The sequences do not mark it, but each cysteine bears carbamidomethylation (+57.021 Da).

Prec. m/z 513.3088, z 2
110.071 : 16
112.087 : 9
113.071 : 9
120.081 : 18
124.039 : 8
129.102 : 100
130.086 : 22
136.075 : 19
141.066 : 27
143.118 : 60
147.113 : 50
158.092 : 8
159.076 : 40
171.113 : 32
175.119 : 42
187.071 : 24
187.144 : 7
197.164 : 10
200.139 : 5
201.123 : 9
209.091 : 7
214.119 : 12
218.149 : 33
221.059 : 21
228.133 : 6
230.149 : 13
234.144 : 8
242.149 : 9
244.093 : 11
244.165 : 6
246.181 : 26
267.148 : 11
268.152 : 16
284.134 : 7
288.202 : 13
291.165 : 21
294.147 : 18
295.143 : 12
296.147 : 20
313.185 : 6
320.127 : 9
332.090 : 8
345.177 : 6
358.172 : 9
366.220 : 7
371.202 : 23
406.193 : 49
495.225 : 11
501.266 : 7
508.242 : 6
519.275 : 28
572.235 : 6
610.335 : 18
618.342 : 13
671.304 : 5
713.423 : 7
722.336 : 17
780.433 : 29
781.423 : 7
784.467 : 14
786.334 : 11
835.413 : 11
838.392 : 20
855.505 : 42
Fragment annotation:
  112.087 imm(R-NH3)
  129.102 y1-H2O
  130.086 y1-NH3
  143.118 a2
  147.113 y1
  171.113 b2
  242.149 b3
  246.181 y2
  313.185 b4
  713.423 y6
  780.433 b8
  784.467 y7
  855.505 y8
Best hit: AVAAVRPDVK 0.99
Mods: none
Elemental formula: C45H80N14O13
Calculated monoisotopic mass: 1024.6029 Da
Explained intensity: 35%
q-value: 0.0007
Observed mass: 1024.603 Da
Residues whose order the peaks leave open: A1-V2, V5-D8

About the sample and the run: Protease for the digest: trypsin. The peptide ions were fragmented by HCD; the mass spectrometer was Q Exactive.